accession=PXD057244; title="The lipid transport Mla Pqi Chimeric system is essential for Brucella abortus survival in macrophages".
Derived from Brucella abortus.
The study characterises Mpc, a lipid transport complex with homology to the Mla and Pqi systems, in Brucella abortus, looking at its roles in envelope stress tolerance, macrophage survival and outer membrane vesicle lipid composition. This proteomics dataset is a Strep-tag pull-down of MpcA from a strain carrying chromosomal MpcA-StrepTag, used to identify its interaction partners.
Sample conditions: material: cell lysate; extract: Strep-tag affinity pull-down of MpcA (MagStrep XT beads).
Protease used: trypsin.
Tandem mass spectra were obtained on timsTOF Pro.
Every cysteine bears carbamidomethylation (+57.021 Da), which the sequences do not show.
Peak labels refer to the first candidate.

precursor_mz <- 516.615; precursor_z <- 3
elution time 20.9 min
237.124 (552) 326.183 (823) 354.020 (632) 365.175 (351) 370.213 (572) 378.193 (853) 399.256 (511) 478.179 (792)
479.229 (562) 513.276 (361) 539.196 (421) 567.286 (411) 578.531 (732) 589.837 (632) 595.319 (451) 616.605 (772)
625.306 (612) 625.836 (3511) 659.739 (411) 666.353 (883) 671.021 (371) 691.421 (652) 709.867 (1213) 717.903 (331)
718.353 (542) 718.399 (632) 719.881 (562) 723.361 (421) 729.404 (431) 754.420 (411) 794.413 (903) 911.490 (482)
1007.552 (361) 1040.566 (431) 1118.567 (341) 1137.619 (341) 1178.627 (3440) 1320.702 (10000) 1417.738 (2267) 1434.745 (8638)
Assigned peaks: 1320.702 = y12 | 1434.745 = y13 | 1178.627 = y10 | 794.413 = y7 | 666.353 = y6 | 479.229 = y4-NH3 | 754.420 = b7 | 513.276 = VREQ internal
Ranking:
  INAAVREQGLTYGR (prob. 90%)
PTMs: none; Theoretical neutral mass: 1546.8216 Da; Bond coverage: 5 of 13; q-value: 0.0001; Residues whose order the peaks leave open: V5-E7, G9-R14